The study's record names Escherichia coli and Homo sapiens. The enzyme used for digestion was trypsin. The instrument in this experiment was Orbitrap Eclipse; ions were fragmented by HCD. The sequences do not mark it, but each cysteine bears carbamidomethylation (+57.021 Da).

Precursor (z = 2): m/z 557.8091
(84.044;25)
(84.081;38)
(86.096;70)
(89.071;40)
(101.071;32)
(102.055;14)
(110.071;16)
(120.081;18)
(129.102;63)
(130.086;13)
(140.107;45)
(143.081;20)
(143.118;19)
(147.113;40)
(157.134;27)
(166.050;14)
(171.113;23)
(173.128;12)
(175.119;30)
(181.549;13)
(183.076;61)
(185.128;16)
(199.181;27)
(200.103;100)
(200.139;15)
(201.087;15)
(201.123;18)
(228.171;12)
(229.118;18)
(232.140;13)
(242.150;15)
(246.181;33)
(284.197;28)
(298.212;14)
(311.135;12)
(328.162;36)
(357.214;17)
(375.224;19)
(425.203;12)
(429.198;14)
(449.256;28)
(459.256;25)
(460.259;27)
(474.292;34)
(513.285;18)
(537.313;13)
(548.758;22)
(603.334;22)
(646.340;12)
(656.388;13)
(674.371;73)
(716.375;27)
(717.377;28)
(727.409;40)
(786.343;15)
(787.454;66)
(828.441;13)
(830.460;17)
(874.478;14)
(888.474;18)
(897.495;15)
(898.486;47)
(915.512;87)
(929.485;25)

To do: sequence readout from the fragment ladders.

Neutral mass 1113.604 Da (precursor m/z 557.8091, 2+).

y series, read from the C-terminus, beginning at water plus a proton (19.018):
y1 147.113: +128.095 = K
y2 246.181: +99.068 = V
y3 375.224: +129.043 = E
y4 474.292: +99.068 = V
y5 603.334: +129.042 = E
y6 674.371: +71.037 = A
y7 787.454: +113.083 = L/I
y8 915.512: +128.058 = Q
What remains between the final y ion and the whole peptide (MH+)? 199.10 = a gap, perhaps A + Q

b series, N-terminal residue first, counted from a proton (1.007):
b2 200.103: +199.096 = a gap, perhaps A + Q
b3 328.162: +128.059 = Q

These singly charged ions give only part of the sequence: (199.096 Da)QLAEVEVK. I and L are not distinguished.

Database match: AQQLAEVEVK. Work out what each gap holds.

The gap of 199.096 is AQ, calculated 199.096.
Peptide mass: 1113.603 Da (calculated).

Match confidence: 0.99
Annotated peaks: 84.044 (Imm-E-H2O) | 84.081 (Imm-K-NH3) | 86.096 (Imm-L/I) | 101.071 (Imm-Q) | 102.055 (Imm-E) | 129.102 (y1-H2O) | 130.086 (y1-NH3) | 147.113 (y1) | 157.134 (LA-CO internal) | 183.076 (b2-NH3) | 185.128 (LA internal) | 200.103 (b2) | 201.087 (AE internal) | 201.123 (EV-CO internal) | 228.171 (y2-H2O) | 229.118 (EV internal) | 242.150 (QL internal) | 246.181 (y2) | 311.135 (b3-NH3) | 328.162 (b3) | 357.214 (y3-H2O) | 375.224 (y3) | 429.198 (AEVE internal) | 449.256 (y8-H2O++) | 474.292 (y4) | 513.285 (y9-H2O++) | 603.334 (y5) | 674.371 (y6) | 787.454 (y7) | 897.495 (y8-H2O) | 898.486 (y8-NH3) | 915.512 (y8)